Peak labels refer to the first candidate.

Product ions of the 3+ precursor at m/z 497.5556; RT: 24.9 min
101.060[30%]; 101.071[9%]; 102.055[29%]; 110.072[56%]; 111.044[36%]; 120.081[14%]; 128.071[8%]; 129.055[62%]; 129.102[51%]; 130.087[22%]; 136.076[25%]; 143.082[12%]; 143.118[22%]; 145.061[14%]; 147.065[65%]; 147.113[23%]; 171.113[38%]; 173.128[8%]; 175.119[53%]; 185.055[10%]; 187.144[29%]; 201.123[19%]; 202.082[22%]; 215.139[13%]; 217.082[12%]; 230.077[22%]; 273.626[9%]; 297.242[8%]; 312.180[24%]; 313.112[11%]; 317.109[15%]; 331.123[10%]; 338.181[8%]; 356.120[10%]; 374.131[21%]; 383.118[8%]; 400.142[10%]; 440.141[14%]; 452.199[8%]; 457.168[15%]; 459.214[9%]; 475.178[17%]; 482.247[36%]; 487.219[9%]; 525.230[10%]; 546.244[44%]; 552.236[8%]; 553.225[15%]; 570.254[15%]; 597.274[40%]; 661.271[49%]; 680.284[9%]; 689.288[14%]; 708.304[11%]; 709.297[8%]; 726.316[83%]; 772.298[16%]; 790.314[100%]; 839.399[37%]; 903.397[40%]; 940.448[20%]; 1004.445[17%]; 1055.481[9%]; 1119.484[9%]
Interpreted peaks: 175.12 [y1 +R]; 312.18 [y2 +H]; 459.21 [y3 +M(+15.99)]; 546.24 [y4 +S]; 273.63 [y4^2+]; 661.27 [y5 +D]; 790.31 [y6 +E]; 903.40 [y7 +I]; 452.20 [y7^2+]; 1004.45 [y8 +T]; 689.29 [y12^2+]; 171.11 [b2 +IG]; 487.22 [b5 +SND]; 482.25 [y4-64]; 597.27 [y5-64]; 726.32 [y6-64]; 772.30 [y6-18]; 839.40 [y7-64]; 940.45 [y8-64]; 1055.48 [y9-64]; 680.28 [y12-18^2+]; 570.25 [b6-18]; 143.12 [a2]; 313.11 [internal NDT-18]; 317.11 [internal SND]; 331.12 [internal NDT]; 374.13 [internal GSND]; 102.06 [imm(E)]; 110.07 [imm(H)]
Possible sequences: {"IGSNDTIEDSM(+15.99)HR": "very strong, 99%"}
Mods: oxidation on M11
Molecular formula: C58H95N19O25S
Precursor mass error: -1.2 ppm
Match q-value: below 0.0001
Protein: Serine/threonine-protein kinase polo (polo, P52304)
Protein positions: 297-309
Species: Drosophila melanogaster
Measured neutral mass: 1489.645 Da
Order taken from the database: S3-D5

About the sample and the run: The biological material was derived from Drosophila melanogaster. The sample was digested using trypsin. Spectra were acquired by HCD fragmentation; the instrument was Q Exactive.